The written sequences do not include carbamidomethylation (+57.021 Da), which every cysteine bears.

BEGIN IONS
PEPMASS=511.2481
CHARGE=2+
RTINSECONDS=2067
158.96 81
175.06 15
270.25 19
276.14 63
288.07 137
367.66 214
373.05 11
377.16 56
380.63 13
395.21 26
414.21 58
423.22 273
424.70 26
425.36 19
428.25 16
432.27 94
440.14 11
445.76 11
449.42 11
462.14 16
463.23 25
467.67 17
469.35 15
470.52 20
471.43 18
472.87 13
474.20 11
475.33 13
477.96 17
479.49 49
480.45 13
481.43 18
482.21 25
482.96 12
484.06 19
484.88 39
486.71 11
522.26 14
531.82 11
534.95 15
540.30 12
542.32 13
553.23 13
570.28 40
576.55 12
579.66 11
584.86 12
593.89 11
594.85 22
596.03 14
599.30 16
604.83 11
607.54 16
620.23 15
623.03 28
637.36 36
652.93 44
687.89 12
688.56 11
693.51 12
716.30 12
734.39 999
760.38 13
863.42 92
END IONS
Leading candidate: SAEPS(fo)VFTR
Match probability: 90%
Modified residues: formylation on S5 | Calculated monoisotopic mass: 1020.4876 Da | Intensity explained: 67% | Observed mass: 1020.482 Da | Stretches of unproven order: S1-A2, S5-V6, T8-R9
What each peak is: 158.96 = b(2), 276.14 = y(2), 288.07 = b(3), 367.66 = y(6)²⁺, 423.22 = y(3), 432.27 = y(7)²⁺, 482.21 = b(5)-H2O, 637.36 = y(5), 734.39 = y(6), 863.42 = y(7)

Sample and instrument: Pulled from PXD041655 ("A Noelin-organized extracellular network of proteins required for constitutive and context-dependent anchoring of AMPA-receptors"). The study's record names Mus musculus and Rattus norvegicus. Sample details: method: Orbitrap Elite, nanoLC-MS/MS, CID top-10, positive; genotype: wild type; treatment: affinity purification with anti-His-tag antibody. enzyme=trypsin. Method used for fragmentation: CID. Fragment m/z values are accurate only to about 0.5.